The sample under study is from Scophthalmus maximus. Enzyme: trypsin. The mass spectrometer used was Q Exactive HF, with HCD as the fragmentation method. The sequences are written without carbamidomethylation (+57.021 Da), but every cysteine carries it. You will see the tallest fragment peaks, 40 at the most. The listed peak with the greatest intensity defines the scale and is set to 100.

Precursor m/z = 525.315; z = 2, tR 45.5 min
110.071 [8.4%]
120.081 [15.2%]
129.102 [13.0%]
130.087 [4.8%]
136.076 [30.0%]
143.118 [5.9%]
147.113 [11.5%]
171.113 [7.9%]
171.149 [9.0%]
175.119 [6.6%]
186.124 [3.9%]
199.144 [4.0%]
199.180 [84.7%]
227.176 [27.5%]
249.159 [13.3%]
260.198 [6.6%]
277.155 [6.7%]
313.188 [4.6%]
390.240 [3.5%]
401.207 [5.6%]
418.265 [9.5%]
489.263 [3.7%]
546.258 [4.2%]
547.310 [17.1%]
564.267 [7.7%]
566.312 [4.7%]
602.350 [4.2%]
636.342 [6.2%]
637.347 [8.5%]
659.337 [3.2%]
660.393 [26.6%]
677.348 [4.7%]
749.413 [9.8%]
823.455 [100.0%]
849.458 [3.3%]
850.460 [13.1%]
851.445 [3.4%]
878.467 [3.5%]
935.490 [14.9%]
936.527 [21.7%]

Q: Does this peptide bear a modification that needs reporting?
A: Modifications to report: none.

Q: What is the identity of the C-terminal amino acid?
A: K, lysine.

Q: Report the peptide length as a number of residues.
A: The peptide has 9 residues.

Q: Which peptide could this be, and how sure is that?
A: LLYLESAIK (99%)

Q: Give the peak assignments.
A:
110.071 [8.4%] ?
120.081 [15.2%] ?
129.102 [13.0%] y1-H2O
130.087 [4.8%] y1-NH3
136.076 [30.0%] immonium Y
143.118 [5.9%] ?
147.113 [11.5%] y1
171.113 [7.9%] ?
171.149 [9.0%] ?
175.119 [6.6%] ?
186.124 [3.9%] ?
199.144 [4.0%] ?
199.180 [84.7%] a2
227.176 [27.5%] b2
249.159 [13.3%] int(LY-CO)
260.198 [6.6%] y2
277.155 [6.7%] int(LY)
313.188 [4.6%] ?
390.240 [3.5%] b3
401.207 [5.6%] ?
418.265 [9.5%] y4
489.263 [3.7%] ?
546.258 [4.2%] ?
547.310 [17.1%] y5
564.267 [7.7%] ?
566.312 [4.7%] ?
602.350 [4.2%] ?
636.342 [6.2%] ?
637.347 [8.5%] ?
659.337 [3.2%] ?
660.393 [26.6%] y6
677.348 [4.7%] ?
749.413 [9.8%] ?
823.455 [100.0%] y7
849.458 [3.3%] ?
850.460 [13.1%] ?
851.445 [3.4%] ?
878.467 [3.5%] ?
935.490 [14.9%] ?
936.527 [21.7%] ?

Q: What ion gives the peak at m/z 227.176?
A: The identity of the m/z 227.176 peak is b2: the first 2 residues (LL), charge 1+.

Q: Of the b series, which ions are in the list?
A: b2 and b3.

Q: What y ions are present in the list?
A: y1, y2, y4, y5, y6 and y7.